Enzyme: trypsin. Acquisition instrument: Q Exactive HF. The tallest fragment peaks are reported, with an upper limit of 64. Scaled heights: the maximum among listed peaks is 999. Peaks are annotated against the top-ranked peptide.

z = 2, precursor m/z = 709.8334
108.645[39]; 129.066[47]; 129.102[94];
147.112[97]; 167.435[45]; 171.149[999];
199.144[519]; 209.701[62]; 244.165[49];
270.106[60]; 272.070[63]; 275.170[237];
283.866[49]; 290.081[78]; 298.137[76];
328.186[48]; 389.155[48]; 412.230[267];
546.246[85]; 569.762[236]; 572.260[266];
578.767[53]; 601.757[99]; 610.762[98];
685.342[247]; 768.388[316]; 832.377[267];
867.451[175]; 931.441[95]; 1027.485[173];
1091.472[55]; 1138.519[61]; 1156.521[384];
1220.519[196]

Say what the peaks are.
129.066 int GA, 129.102 y1-18, 147.112 y1, 171.149 a2, 199.144 b2, 272.070 int EC(+57.02)-18, 275.170 y3, 290.081 int EC(+57.02), 328.186 b3, 412.230 y4, 546.246 y9(2+), 572.260 y5, 578.767 y10-64(2+), 601.757 y10-18(2+), 610.762 y10(2+), 685.342 y6, 832.377 y7, 867.451 y8-64, 931.441 y8, 1027.485 y9-64, 1091.472 y9, 1156.521 y10-64, 1220.519 y10

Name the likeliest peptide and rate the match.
{"VVEC(+57.02)VM(+15.99)LC(+57.02)HGAK": "99%"}

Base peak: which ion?
m/z 171.149 is a2: the first 2 residues (VV), charge 1+, minus CO.

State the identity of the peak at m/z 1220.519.
Ion: y10. m/z: 1220.519. Corresponds to the last 10 residues (ECVMLCHGAK), charge 1+.